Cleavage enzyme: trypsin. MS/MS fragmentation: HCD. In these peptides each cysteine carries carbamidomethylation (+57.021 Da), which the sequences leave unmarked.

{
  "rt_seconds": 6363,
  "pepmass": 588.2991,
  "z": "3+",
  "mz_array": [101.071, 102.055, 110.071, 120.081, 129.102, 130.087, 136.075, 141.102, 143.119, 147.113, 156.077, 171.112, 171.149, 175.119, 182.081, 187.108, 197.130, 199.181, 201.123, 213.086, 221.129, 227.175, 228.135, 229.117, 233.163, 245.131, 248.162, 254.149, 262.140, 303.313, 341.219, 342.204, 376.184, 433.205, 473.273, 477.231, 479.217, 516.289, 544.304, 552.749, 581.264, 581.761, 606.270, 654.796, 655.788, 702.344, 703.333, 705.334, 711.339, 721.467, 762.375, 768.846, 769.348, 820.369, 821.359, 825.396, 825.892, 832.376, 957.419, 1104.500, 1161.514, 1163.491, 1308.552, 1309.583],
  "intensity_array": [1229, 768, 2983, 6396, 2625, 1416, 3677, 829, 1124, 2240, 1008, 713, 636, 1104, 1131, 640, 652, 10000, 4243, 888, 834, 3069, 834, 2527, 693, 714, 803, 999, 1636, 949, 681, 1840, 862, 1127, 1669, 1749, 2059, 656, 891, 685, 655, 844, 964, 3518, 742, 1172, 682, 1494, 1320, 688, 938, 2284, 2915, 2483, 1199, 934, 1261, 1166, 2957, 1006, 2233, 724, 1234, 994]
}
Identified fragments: 199.18 = a2 | 120.08 = F immonium | 201.12 = internal LD-CO | 654.80 = y11^2 | 227.18 = b2 | 110.07 = H immonium | 957.42 = y8 | 769.35 = y13^2 iso1 | 129.10 = y1-H2O | 229.12 = internal LD | 820.37 = y7 | 768.85 = y13^2 | 147.11 = y1 | 1161.51 = y10 | 479.22 = y8^2 | 342.20 = b3 | 477.23 = y4 | 262.14 = y2 | 705.33 = y6 | 130.09 = y1-NH3 | 711.34 = y12^2 | 825.89 = y14^2 iso1 | 101.07 = Q immonium | 702.34 = y12-H2O^2 | 433.21 = internal DIFG | 1104.50 = y9 | 606.27 = y5 | 825.40 = y14^2 | 376.18 = internal DIF | 581.76 = y10^2 iso1 | 102.06 = E immonium | 552.75 = y9^2 | 581.26 = y10^2
Proposed peptides:
- ILDIFGFHDVESQDK (confidence 0.90)
Molecular formula: C80H119N19O26; Theoretical neutral mass: 1761.8574 Da; Error: +10.3 ppm; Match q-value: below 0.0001; Neutral mass: 1761.875 Da